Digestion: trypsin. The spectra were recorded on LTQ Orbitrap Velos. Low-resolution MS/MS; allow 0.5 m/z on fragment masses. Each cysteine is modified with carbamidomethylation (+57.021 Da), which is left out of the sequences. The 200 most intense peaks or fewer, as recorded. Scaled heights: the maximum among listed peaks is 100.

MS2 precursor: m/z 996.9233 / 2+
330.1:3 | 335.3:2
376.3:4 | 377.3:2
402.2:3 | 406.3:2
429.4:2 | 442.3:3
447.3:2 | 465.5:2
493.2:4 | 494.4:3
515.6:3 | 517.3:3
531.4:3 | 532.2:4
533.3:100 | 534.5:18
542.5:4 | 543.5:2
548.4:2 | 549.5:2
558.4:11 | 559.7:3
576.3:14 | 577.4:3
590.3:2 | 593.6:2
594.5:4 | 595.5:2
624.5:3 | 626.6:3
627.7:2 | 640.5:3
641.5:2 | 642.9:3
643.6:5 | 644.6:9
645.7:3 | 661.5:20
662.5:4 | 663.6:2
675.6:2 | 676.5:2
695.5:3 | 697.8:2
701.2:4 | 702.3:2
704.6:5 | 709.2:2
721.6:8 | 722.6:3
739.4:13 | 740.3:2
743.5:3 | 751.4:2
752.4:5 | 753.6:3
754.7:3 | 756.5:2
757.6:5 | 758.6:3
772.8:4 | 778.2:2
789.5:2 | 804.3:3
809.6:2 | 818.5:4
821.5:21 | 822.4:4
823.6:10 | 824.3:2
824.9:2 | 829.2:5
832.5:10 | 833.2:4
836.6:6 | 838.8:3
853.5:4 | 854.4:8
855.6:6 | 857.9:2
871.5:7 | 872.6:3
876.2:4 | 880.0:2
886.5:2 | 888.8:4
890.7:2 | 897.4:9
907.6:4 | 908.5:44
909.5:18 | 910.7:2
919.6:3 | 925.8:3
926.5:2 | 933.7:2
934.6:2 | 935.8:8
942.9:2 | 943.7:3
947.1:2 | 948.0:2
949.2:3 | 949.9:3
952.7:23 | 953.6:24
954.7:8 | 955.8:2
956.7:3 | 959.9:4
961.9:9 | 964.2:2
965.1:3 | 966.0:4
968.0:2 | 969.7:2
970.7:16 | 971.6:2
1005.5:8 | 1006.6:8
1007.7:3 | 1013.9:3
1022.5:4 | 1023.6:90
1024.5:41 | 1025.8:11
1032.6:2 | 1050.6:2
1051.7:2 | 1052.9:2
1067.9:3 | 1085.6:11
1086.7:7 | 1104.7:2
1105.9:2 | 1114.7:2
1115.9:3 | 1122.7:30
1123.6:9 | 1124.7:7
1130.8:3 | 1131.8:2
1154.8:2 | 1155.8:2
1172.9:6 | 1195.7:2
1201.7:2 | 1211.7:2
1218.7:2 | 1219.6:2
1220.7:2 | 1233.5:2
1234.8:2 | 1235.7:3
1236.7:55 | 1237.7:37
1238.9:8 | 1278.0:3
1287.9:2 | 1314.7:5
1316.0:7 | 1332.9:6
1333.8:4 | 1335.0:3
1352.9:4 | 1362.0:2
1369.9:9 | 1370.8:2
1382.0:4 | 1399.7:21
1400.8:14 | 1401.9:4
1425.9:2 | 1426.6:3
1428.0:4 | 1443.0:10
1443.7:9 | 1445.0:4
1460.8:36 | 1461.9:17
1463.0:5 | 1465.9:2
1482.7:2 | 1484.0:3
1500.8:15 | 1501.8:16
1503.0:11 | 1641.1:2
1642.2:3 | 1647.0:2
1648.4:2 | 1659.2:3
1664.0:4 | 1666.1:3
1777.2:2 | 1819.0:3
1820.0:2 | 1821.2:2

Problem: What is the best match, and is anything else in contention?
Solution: SLEYTYNVDSCQPTCR - 99%

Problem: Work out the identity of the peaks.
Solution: 335.3 (y2), 533.3 (y4), 661.5 (y5), 821.5 (y6), 908.5 (y7), 1023.6 (y8), 1122.7 (y9), 1236.7 (y10), 1399.7 (y11), 1500.8 (y12), 832.5 (y13^2), 594.5 (b5), 757.6 (b6), 871.5 (b7), 970.7 (b8), 1085.6 (b9), 1460.8 (b12), 1819.0 (b15), 1005.5 (y8-H2O), 823.6 (y13-H2O^2), 576.3 (b5-H2O), 739.4 (b6-H2O), 853.5 (b7-H2O), 854.4 (b7-NH3), 952.7 (b8-H2O), 1314.7 (b11-H2O), 1443.7 (b12-NH3), 953.6 (y15^2 or b8-NH3), 534.5 (y4 M+1), 595.5 (b5 M+1), 662.5 (y5 M+1), 740.3 (b6-H2O M+1), 758.6 (b6 M+1), 822.4 (y6 M+1), 872.6 (b7 M+1), 909.5 (y7 M+1), 971.6 (b8 M+1), 1024.5 (y8 M+1), 1086.7 (b9 M+1), 1123.6 (y9 M+1), 1237.7 (y10 M+1), 1400.8 (y11 M+1), 1461.9 (b12 M+1), 1501.8 (y12 M+1), 1820.0 (b15 M+1)

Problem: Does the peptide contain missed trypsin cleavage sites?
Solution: Missed sites: 0.